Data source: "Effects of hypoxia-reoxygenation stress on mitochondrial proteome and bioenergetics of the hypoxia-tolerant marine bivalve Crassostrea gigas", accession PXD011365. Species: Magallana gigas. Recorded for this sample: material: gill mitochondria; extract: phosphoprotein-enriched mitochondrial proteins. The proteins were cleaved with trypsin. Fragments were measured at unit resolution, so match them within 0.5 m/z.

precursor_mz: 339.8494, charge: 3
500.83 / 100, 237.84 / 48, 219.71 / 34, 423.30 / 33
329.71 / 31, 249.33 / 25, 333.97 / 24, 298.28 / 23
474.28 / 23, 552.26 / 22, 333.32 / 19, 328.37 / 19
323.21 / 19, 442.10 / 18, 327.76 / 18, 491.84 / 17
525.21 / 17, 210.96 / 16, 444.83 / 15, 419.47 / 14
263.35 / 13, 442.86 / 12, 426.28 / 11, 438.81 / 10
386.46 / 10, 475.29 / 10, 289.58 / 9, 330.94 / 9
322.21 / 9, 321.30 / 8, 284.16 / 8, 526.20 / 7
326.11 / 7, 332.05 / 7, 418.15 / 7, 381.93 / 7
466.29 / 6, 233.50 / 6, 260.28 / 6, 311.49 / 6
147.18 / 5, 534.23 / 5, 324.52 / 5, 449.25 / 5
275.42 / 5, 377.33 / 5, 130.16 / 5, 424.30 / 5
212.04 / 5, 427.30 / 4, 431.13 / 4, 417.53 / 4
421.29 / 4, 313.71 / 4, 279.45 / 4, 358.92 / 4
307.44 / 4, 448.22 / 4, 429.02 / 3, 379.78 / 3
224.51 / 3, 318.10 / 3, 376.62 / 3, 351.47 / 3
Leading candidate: QHSIEYIK
Confidence in the match: 99%
PTMs: none | Formula: C46H72N12O14 | Error: -2.7 ppm | Explained intensity: 15% | Cleavages seen: 5 of 7 | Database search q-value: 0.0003 | Observed mass: 1016.526 Da | Order not fixed by the main ion series: Q1-S3
Interpreted peaks: y3 (423.30), b5^2 (298.28), y4 (552.26), y5^2 (333.32), b4 (466.29), y2 (260.28), y1 (147.18), y3 iso1 (424.30)